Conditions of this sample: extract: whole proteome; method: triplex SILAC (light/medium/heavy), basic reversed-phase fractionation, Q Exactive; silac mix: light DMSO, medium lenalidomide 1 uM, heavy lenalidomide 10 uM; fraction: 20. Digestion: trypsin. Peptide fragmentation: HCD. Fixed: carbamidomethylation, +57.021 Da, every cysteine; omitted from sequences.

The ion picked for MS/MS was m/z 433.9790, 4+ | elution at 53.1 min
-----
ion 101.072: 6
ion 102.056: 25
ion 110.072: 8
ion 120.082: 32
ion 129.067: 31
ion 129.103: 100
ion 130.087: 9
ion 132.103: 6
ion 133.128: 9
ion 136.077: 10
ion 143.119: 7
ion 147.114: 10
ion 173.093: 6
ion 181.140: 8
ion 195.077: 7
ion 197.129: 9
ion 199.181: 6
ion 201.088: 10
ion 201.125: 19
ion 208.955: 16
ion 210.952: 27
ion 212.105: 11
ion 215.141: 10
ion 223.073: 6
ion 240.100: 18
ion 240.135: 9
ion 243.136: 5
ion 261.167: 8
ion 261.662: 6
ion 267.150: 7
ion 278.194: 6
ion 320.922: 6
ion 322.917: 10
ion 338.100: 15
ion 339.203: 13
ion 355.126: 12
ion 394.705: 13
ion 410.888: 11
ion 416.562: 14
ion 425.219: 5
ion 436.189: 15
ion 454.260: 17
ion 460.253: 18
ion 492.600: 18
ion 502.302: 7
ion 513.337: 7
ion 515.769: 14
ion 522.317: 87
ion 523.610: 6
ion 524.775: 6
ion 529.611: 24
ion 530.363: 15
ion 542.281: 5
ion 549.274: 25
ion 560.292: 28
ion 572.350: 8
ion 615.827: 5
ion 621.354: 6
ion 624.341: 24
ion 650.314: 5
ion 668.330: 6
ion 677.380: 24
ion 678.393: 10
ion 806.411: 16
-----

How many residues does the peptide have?
14 residues long.

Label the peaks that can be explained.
[(101.072, "imm(Q)"), (102.056, "a1"), (129.103, "y1-H2O"), (130.087, "y1-NH3"), (147.114, "y1"), (240.100, "b2-H2O"), (355.126, "b3-H2O"), (394.705, "y6-H2O^2+"), (416.562, "y10^3+"), (436.189, "y3"), (454.260, "y11^3+"), (460.253, "y7^2+"), (492.600, "y12^3+"), (515.769, "y8-H2O^2+"), (524.775, "y8^2+"), (549.274, "y4"), (560.292, "y9^2+"), (615.827, "y10-NH3^2+"), (624.341, "y10^2+"), (668.330, "b6-NH3"), (806.411, "y6")]

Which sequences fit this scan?
EQDLKAEIEKLCEK, 0.99

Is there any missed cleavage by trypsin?
2 missed, following K5 and K10.